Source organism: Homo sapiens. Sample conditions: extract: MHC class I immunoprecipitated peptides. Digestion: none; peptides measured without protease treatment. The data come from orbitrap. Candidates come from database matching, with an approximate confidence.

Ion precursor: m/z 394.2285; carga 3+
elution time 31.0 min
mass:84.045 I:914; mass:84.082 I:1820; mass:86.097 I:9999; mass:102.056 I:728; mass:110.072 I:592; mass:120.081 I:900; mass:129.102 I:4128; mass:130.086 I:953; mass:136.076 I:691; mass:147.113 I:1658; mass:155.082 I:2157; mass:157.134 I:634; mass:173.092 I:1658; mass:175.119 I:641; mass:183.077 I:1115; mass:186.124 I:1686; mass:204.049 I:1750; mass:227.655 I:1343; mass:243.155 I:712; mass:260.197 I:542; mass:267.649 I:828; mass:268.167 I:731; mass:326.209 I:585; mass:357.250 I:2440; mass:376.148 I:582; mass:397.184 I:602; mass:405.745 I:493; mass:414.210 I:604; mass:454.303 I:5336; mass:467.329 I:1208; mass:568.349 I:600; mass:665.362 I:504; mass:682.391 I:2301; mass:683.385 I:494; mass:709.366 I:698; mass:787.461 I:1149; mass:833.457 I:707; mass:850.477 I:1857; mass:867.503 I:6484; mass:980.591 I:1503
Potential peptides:
* EAIGKNNPPLK (0.99)
Intensity explained: 77% | Bond coverage: 9 of 10 | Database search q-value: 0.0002 | From protein: Oxysterol-binding protein-related protein 11 (OSBPL11, Q9BXB4) | Taxon: Homo sapiens | Measured neutral mass: 1179.664 Da
Fragment matches: y1 at 147.113, y2 at 260.197, y3 at 357.250, y4 at 454.303, y4 2+ at 227.655, y5 at 568.349, y6 at 682.391, y7 2+ at 405.745, y8 at 867.503, y9 at 980.591, y1-H2O at 129.102, y1-NH3 at 130.086, y6-NH3 at 665.362, y8-NH3 at 850.477, b2-H2O at 183.077, b7-H2O at 709.366, a1 at 102.056, a2 at 173.092, internal-GK at 186.124, internal-GKNN at 414.210, imm(E-H2O) at 84.045, imm(K-NH3) at 84.082, imm(L/I) at 86.097